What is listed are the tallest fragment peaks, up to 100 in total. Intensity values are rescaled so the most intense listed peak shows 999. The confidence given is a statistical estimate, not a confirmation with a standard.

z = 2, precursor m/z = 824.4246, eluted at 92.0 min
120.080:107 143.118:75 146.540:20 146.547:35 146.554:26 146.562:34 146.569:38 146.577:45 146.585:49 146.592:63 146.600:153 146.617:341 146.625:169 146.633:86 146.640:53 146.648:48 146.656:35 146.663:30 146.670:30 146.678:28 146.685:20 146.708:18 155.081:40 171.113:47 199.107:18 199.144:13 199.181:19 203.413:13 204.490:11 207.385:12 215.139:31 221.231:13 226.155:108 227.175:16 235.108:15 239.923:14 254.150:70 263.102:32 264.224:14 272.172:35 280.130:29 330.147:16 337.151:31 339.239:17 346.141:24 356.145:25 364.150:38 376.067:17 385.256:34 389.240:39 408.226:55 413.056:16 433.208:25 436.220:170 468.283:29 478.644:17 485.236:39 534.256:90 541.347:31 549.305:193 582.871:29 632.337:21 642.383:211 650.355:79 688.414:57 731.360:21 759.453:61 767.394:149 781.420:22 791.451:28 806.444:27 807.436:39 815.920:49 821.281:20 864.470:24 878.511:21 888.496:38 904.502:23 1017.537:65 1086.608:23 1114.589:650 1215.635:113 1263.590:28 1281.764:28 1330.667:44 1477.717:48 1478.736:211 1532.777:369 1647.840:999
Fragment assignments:
  272.172 y2 +RP
  385.256 y3 +L
  541.347 y5 +GV
  688.414 y6 +F
  759.453 y7 +A
  888.496 y8 +E
  1017.537 y9 +E
  1114.589 y10 +P
  1215.635 y11 +T
  1330.667 y12 +D
  171.113 b2 +AV
  433.208 b4 +FD
  534.256 b5 +T
  1263.590 b12
  1532.777 b14 +LR
  143.118 a2
  1647.840 precursor
  346.141 internal FDT-H2O
  356.145 internal PEE
  364.150 internal FDT
  120.080 imm. F
Likeliest peptide: AVFDTPEEAFGVLRP
ID confidence: 99%
PTMs: none
Chemical formula: C76H114N18O23
Calculated monoisotopic mass: 1646.8304 Da
Intensity explained: 46%
Backbone bonds with an ion: 12 of 14
Observed mass: 1646.835 Da

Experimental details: Taxon: Homo sapiens. Recorded for this sample: run type: fraction series; strain: SK-N-MC expressing HLA-A*02:01; material: cells; health: Ewing sarcoma; treatment: untreated; extract: HLA class I peptides (bb7.2 immunoprecipitation); fraction: 6. Enzyme: none (no digestion step). Data acquired on Orbitrap Fusion.